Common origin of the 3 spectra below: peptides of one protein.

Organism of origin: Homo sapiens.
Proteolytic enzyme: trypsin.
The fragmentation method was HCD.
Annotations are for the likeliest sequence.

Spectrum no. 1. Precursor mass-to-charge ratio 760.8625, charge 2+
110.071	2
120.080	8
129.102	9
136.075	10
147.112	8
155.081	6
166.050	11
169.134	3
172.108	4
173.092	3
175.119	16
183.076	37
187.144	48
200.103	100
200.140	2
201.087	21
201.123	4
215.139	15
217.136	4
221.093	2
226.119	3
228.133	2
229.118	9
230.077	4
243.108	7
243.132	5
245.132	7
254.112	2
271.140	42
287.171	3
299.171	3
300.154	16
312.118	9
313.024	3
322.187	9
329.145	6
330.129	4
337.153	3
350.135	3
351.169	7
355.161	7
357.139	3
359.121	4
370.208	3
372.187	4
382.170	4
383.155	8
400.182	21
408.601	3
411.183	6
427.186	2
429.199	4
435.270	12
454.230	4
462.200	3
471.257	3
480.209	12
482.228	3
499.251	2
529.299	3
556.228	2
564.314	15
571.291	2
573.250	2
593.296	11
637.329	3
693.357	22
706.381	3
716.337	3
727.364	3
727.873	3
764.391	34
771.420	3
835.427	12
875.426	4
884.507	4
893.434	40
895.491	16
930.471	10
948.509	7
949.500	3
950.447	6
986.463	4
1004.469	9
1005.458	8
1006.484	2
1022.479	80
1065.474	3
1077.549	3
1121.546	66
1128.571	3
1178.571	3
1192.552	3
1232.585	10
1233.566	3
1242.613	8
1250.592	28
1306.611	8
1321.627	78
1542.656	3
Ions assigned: 175.12 y1 +R, 322.19 y2 +F, 435.27 y3 +L, 564.31 y4 +E, 693.36 y5 +E, 764.39 y6 +A, 893.43 y7 +E, 1022.48 y8 +E, 1121.55 y9 +V, 1250.59 y10 +Q(deam), 1321.63 y11 +A, 200.10 b2 +AQ, 271.14 b3 +A, 400.18 b4 +Q(deam), 499.25 b5 +V, 875.43 y7-H2O, 1004.47 y8-H2O, 1005.46 y8-NH3, 1232.59 y10-H2O, 1233.57 y10-NH3, 716.34 y12-H2O 2+, 183.08 b2-NH3, 254.11 b3-NH3, 382.17 b4-H2O, 383.16 b4-NH3, 482.23 b5-NH3, 172.11 a2, 372.19 a4, 471.26 a5, 173.09 int. AQ(deam)-CO, 201.09 int. AQ(deam), 201.12 int. Q(deam)V-CO, 215.14 int. EL-CO, 229.12 int. Q(deam)V, 243.13 int. EL, 300.15 int. AQ(deam)V, 312.12 int. EEA-H2O, 329.15 int. QAQ(deam), 330.13 int. EEA, 429.20 int. AQ(deam)VE, 120.08 immonium F
Sequence: AQAQ(deam)VEEAEELFR
Probability: 99%

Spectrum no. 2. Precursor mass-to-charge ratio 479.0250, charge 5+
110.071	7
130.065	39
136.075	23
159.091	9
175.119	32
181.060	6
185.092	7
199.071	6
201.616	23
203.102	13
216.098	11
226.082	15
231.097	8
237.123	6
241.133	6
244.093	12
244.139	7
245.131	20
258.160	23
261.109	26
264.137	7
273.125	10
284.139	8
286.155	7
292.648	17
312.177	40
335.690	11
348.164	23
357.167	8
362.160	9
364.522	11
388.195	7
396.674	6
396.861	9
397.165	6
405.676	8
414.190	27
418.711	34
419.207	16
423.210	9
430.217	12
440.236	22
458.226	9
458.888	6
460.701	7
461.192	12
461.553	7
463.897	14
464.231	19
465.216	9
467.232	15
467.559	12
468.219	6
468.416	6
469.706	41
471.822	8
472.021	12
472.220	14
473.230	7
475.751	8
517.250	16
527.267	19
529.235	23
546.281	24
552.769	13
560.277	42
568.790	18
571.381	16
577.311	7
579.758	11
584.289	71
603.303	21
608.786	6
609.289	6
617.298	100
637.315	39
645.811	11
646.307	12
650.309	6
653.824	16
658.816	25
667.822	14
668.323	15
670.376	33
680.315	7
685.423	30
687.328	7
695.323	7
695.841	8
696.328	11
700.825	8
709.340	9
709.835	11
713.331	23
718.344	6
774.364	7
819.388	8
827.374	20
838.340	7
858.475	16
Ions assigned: 175.12 y1 +R, 312.18 y2 +H, 440.24 y3 +Q, 527.27 y4 +S, 264.14 y4 2+, 584.29 y5 +G, 292.65 y5 2+, 713.33 y6 +E, 357.17 y6 2+, 827.37 y7 +N, 414.19 y7 2+, 529.24 y9 2+ +TE, 579.76 y10 2+ +T, 244.14 b2 +RS, 430.22 b3 +W, 517.25 b4 +S, 680.32 b5 +Y, 418.71 b6 2+ +R, 467.23 b7 2+ +P, 560.28 b8 2+ +W, 617.30 b9 2+ +N, 667.82 b10 2+ +T, 718.34 b11 2+ +T, 423.21 y3-NH3, 695.32 y6-H2O, 348.16 y6-H2O 2+, 405.68 y7-NH3 2+, 469.71 y8-H2O 2+, 819.39 b6-NH3, 608.79 b9-NH3 2+, 658.82 b10-H2O 2+, 709.34 b11-H2O 2+, 709.84 b11-NH3 2+, 185.09 int. TT-H2O, 203.10 int. TT, 216.10 int. NT, 226.08 int. EN-H2O, 231.10 int. TE, 244.09 int. EN, 284.14 int. PW, 603.30 int. YRPW, 110.07 immonium H, 136.08 immonium Y, 159.09 immonium W, 609.29 b9-NH3 2+ iso1, 668.32 b10 2+ iso1
Sequence: RSWSYRPWNTTENEGSQHR
Probability: 99%

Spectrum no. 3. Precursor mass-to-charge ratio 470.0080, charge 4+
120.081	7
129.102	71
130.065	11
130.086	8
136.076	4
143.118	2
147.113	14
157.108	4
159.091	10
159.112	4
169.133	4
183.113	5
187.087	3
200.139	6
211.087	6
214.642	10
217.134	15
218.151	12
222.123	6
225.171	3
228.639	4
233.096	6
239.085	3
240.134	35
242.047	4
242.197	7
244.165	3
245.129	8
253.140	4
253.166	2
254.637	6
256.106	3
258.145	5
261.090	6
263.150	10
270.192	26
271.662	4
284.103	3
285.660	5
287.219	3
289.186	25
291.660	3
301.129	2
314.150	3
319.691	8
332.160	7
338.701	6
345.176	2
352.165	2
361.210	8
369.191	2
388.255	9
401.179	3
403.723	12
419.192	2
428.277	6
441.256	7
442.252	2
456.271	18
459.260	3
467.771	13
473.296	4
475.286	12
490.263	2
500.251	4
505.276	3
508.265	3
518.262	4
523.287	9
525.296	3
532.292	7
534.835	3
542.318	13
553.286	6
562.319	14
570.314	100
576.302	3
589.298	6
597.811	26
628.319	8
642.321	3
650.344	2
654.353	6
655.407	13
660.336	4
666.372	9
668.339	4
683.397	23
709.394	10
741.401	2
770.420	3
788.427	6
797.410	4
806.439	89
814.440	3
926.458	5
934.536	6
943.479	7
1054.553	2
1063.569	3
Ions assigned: 147.11 y1 +K, 218.15 y2 +A, 289.19 y3 +A, 388.26 y4 +V, 475.29 y5 +S, 562.32 y6 +S, 709.39 y7 +F, 806.44 y8 +P, 403.72 y8 2+, 934.54 y9 +K, 467.77 y9 2+, 1063.57 y10 +E, 532.29 y10 2+, 597.81 y11 2+ +M, 654.35 y12 2+ +L, 270.19 b2 +RL, 456.27 b3 +W, 228.64 b3 2+, 570.31 b4 +N, 285.66 b4 2+, 683.40 b5 +L, 814.44 b6 +M, 943.48 b7 +E, 129.10 y1-H2O, 130.09 y1-NH3, 200.14 y2-H2O, 788.43 y8-H2O, 459.26 y9-NH3 2+, 523.29 y10-H2O 2+, 589.30 y11-NH3 2+, 253.17 b2-NH3, 553.29 b4-NH3, 666.37 b5-NH3, 797.41 b6-NH3, 926.46 b7-NH3, 1054.55 b8-NH3, 576.30 b9-NH3 2+, 242.20 a2, 428.28 a3, 542.32 a4, 655.41 a5, 217.13 int. LM-CO, 233.10 int. ME-CO, 240.13 int. EK-H2O, 245.13 int. LM, 258.15 int. EK, 261.09 int. ME, 301.13 int. WN, 314.15 int. PFS-H2O, 332.16 int. PFS, 345.18 int. SSVA, 419.19 int. PFSS, 518.26 int. PFSSV, 120.08 immonium F, 159.09 immonium W
Sequence: RLWNLMEKPFSSVAAK
Probability: 99%

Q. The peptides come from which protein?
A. Potassium voltage-gated channel subfamily V member 2 (KCNV2, Q8TDN2).

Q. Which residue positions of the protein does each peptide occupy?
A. RSWSYRPWNTTENEGSQHR (9-27), AQAQVEEAEELFR (222-234), RLWNLMEKPFSSVAAK (245-260).

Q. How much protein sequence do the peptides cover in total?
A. Sequence coverage is 9% (48 of 545 residues).